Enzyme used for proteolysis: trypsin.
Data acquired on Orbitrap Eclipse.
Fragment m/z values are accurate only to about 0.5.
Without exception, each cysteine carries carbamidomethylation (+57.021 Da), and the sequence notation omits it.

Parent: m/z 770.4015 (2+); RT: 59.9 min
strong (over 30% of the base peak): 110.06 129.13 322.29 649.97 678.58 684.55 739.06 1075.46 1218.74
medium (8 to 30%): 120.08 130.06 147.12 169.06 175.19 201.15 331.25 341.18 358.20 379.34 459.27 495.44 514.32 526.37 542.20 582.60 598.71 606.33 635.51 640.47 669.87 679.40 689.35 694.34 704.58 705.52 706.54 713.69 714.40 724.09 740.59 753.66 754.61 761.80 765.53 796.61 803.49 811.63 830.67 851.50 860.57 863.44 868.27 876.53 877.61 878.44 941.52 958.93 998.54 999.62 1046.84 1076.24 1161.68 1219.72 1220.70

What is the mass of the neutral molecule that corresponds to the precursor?
1538.788 Da. Working: subtract the proton mass 1.00728 from the m/z, then multiply by 2.

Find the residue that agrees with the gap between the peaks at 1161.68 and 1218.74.
They sit 57.06 apart, and that matches glycine (G) (residue mass 57.02).

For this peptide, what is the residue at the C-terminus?
Lysine, written K.

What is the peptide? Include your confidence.
LAHGYFSSAAGFALK (0.99)

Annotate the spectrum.
y13^2 (678.58) | imm. H (110.06) | y12 (1218.74) | y1-H2O (129.13) | b3 (322.29) | y12 13C (1219.72) | y10 (998.54) | y9 (851.50) | b6 (689.35) | imm. F (120.08) | y11 (1161.68) | y1 (147.12) | b4 (379.34) | y3 (331.25) | b8 (863.44) | b5 (542.20) | y6 (606.33) | a5 (514.32)

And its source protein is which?
Rhoptry neck protein RON3 (RON3, S8EX30), residues 583 to 597.